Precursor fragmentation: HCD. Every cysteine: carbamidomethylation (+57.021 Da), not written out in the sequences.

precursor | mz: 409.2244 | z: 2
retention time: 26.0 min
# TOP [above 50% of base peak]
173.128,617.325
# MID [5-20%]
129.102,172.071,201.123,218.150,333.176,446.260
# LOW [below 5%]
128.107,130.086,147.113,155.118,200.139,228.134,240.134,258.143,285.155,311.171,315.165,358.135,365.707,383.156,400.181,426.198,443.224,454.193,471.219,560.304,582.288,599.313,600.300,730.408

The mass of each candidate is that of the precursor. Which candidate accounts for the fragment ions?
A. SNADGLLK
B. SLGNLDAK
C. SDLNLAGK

Option B: SLGNLDAK.

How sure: 99%
Ions assigned:
* 147.113 = y1
* 218.150 = y2
* 333.176 = y3
* 446.260 = y4
* 560.304 = y5
* 617.325 = y6
* 730.408 = y7
* 365.707 = y7²⁺
* 201.123 = b2
* 258.143 = b3
* 600.300 = b6
* 129.102 = y1-H2O
* 130.086 = y1-NH3
* 200.139 = y2-H2O
* 315.165 = y3-H2O
* 599.313 = y6-H2O
* 240.134 = b3-H2O
* 582.288 = b6-H2O
* 173.128 = a2
* 172.071 = internal GN
* 228.134 = internal NL
* 285.155 = internal LGN
* 400.181 = internal GNLD